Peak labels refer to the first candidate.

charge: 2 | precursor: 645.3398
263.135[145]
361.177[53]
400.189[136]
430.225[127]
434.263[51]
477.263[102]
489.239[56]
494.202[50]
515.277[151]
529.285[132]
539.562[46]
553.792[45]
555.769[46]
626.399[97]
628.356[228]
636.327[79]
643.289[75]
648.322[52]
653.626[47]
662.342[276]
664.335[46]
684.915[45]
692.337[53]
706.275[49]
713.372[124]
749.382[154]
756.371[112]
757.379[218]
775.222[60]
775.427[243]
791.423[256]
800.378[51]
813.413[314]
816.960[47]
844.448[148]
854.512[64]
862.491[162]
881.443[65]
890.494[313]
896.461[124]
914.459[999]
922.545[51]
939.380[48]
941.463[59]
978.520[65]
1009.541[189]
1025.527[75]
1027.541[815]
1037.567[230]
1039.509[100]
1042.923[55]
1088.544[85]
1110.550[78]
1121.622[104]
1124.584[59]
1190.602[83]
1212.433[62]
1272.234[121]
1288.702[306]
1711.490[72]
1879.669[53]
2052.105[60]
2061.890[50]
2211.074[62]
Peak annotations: 400.189 = y3; 756.371 = y6; 813.413 = y7; 914.459 = y8; 1027.541 = y9; 1190.602 = y10; 263.135 = b2; 477.263 = b4; 791.423 = b7; 890.494 = b8; 1037.567 = b9; 1124.584 = b10; 896.461 = y8-H2O; 1009.541 = y9-H2O; 553.792 = b10-H2O 2+; 862.491 = a8; 636.327 = precursor-H2O 2+
Possible identities:
  VYITGKEVFSF: 99%
Chemical formula: C63H92N12O17
Calculated mass: 1288.6703 Da
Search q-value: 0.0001
Taxon: Homo sapiens
Precursor neutral mass: 1288.665 Da
Order taken from the database: K6-E7

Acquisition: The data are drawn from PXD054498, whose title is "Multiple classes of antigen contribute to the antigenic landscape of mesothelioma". The sample analysed here came from Homo sapiens. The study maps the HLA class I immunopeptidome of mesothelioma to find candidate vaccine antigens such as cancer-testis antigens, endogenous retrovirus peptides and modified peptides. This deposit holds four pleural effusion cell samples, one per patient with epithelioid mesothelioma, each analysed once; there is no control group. The sample: material: pleural effusion cells; clinical group: epithelioid malignant pleural mesothelioma; extract: HLA class I peptides (W6/32 immunoprecipitation). Which protease was used? None; the peptides were measured undigested. MS used: Bruker Daltonics timsTOF series.